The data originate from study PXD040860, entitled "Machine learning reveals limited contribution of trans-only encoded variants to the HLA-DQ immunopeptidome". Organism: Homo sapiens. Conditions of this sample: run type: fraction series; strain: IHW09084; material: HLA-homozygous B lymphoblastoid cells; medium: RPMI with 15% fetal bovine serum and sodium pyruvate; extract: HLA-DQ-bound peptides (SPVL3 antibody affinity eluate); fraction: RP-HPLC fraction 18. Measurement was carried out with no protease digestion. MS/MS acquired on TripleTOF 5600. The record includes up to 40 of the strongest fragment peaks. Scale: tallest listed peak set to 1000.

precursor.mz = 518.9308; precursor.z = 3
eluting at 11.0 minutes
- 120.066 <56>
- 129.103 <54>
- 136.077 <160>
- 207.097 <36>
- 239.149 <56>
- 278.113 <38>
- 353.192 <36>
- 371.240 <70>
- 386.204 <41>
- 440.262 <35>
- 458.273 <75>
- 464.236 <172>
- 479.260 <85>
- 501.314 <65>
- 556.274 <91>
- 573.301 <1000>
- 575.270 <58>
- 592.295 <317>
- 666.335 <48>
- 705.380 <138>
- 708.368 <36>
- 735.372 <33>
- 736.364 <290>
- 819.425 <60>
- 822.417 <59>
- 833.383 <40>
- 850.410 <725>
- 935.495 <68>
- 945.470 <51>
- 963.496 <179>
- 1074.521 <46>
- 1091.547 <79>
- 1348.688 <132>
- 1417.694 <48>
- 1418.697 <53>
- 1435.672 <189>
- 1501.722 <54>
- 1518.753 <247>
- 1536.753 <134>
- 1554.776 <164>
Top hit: RTLSDYNIQKEST (near certain)
Chemical formula: C65H107N19O25
Calculated monoisotopic mass: 1553.7686 Da
Error: +1.3 ppm
Explained intensity: 83%
Bond coverage: 9 of 12
Order taken from the database: R1-L3, K10-E11
What each peak is: y1 at 120.07; Y immonium at 136.08; y2 at 207.10; int(YN) at 278.11; y6++ at 353.19; b3 at 371.24; int(QKE) at 386.20; b4-H2O at 440.26; b4 at 458.27; y4 at 464.24; b5-NH3 at 556.27; b5 at 573.30; y5-NH3 at 575.27; y5 at 592.30; b11-NH3++ at 666.34; y6 at 705.38; a6 at 708.37; b6 at 736.36; y7 at 819.43; a7 at 822.42; b7-NH3 at 833.38; b7 at 850.41; a8 at 935.50; b8-H2O at 945.47; b8 at 963.50; b9-NH3 at 1074.52; b9 at 1091.55; b11 at 1348.69; b12-H2O at 1417.69; b12-NH3 at 1418.70; p at 1554.78